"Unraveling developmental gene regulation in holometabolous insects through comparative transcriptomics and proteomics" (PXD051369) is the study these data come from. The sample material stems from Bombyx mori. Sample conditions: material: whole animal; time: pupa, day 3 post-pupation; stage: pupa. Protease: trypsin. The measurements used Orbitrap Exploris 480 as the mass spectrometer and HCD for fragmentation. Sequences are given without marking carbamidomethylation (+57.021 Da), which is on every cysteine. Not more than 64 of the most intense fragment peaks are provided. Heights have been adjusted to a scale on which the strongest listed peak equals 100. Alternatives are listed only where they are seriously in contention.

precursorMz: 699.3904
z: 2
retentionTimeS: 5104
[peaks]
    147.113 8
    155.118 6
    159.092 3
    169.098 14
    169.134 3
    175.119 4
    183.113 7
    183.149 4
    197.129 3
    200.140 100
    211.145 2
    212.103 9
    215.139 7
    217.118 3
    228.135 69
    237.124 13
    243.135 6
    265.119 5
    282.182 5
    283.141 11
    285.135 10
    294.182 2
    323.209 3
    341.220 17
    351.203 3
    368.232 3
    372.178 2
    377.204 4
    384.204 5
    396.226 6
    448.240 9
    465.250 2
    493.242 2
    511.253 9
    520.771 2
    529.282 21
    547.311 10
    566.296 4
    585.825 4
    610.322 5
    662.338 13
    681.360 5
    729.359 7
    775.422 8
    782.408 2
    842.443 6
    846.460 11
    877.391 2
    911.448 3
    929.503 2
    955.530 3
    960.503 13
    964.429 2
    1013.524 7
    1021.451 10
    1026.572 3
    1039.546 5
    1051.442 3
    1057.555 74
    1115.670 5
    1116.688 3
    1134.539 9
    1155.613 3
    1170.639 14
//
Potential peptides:
- NILPNAIDVATEK (confidence 90%)
Formula: C61H104N16O21 | Error: +7.2 ppm | Share of listed intensity explained: 70% | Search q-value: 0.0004 | Source protein: Thymosin beta (733028, A0A8R2M5U8) | Residues: 106-118
Peak identities:
200.140,a2
1057.555,y10
228.135,b2
529.282,y10(2+)
341.220,b3
1170.639,y11
960.503,y9
662.338,y6
283.141,int. PNA
846.460,y8
547.311,y5
448.240,y4
511.253,int. PNAID
212.103,int. PN
775.422,y7
147.113,y1
396.226,int. LPNA
610.322,int. PNAIDV
1039.546,y10-H2O
585.825,y11(2+)
377.204,y3
183.149,int. LP-CO
323.209,b3-H2O
211.145,int. LP
520.771,y10-NH3(2+)